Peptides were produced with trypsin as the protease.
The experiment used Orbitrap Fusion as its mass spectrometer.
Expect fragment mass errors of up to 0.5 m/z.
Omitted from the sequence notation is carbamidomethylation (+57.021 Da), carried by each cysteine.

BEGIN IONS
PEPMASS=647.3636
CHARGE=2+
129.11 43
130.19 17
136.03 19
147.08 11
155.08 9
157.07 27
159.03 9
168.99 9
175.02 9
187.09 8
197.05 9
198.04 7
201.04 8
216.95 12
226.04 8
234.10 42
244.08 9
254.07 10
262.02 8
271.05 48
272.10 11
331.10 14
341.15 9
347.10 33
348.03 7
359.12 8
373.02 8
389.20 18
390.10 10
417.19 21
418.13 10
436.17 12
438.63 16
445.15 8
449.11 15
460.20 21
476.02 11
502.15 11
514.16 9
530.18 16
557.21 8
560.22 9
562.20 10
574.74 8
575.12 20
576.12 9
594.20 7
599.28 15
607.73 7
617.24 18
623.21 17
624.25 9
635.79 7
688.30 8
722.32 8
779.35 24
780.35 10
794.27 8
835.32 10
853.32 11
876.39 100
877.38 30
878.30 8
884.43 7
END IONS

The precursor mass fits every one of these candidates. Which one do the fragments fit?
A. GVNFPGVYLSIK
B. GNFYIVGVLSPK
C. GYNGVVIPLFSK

Answer: A
Matched b and y ions per candidate: 12 for A, 4 for B and 2 for C.

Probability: 0.95
What each peak is: 129.11 = a2 or y1-H2O; 136.03 = immonium Y; 147.08 = y1; 157.07 = b2; 254.07 = b3-NH3; 271.05 = b3; 347.10 = y3; 418.13 = b4; 438.63 = y8++; 460.20 = y4; 623.21 = y5; 722.32 = y6; 779.35 = y7; 780.35 = y7 M+1; 876.39 = y8; 877.38 = y8 M+1